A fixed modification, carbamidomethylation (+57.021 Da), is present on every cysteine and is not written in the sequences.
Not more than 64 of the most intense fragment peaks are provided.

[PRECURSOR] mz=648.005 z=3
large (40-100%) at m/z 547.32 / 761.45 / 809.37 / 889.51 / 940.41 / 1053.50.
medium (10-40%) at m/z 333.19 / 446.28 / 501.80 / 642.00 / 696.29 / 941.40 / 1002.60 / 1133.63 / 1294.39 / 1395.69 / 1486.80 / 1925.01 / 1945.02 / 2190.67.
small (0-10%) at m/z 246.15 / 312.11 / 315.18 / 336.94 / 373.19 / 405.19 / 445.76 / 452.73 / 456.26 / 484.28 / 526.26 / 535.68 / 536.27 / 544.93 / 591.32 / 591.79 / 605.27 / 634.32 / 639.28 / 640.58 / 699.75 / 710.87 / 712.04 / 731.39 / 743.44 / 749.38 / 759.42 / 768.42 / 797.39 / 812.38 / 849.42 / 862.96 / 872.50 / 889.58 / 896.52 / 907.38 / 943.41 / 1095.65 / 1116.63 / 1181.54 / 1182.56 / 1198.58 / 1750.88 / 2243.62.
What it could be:
* HQAQACLMLQK[+86.0368]TLSAR - fairly confident, 90%
Modifications: hydroxyisobutyrylation on K11 | Bonds covered: 9 of 15 | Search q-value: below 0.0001 | Protein's organism: Mus musculus | Measured neutral mass: 1940.993 Da
Annotation: y2 at 246.15, y3-H2O at 315.18, y3 at 333.19, int. MLQ at 373.19, b7++ at 405.19, y4 at 446.28, y8++ at 501.80, y5 at 547.32, parent-H2O+++ at 642.00, b6 at 696.29, y6-H2O at 743.44, y6 at 761.45, b7 at 809.37, y7 at 889.51, b8 at 940.41, y8 at 1002.60, b9 at 1053.50, y9 at 1133.63, b10 at 1181.54, b11 at 1395.69, b15-NH3 at 1750.88

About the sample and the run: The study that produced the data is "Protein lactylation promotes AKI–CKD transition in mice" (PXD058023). The sample was prepared from Mus musculus. Sample details: material: kidney. Cleavage enzyme: trypsin. For these measurements the instrument was timsTOF Pro. Charge deconvolution was applied to those fragments whose charge was readable.